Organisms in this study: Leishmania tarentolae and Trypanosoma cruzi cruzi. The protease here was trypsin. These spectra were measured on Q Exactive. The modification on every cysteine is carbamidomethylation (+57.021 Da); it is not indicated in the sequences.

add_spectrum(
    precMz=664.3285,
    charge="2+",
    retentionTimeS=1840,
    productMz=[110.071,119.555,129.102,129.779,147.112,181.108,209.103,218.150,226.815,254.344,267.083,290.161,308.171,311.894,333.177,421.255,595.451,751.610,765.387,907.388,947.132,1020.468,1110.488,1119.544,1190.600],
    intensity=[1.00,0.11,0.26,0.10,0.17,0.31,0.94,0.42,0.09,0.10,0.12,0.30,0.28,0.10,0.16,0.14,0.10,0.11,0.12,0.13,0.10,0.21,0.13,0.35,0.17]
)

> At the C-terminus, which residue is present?
K (lysine).

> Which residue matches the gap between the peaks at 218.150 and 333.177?
The step is 115.027; asparagine (N) with deamidation has residue mass 115.027 and matches it.

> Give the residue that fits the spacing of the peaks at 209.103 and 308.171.
The match is valine (V): gap 99.068, residue mass 99.068.

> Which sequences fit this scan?
HAVITDQETN[+0.9840]AK
Certainty: secure
Other contenders: nothing close

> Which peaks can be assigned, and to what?
147.112 (y1), 218.150 (y2), 333.177 (y3), 907.388 (y8), 1020.468 (y9), 1119.544 (y10), 1190.600 (y11), 209.103 (b2), 308.171 (b3), 421.255 (b4), 765.387 (b7), 1110.488 (b10), 129.102 (y1-H2O), 290.161 (b3-H2O), 181.108 (a2), 110.071 (H immonium)

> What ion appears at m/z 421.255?
mz=421.255; ion=b4; description=the first 4 residues (HAVI), charge 1+

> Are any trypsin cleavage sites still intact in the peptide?
No missed sites.

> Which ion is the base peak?
What appears at m/z 110.071 is H immonium, namely the immonium ion of histidine.

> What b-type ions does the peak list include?
b2, b3, b4, b7 and b10.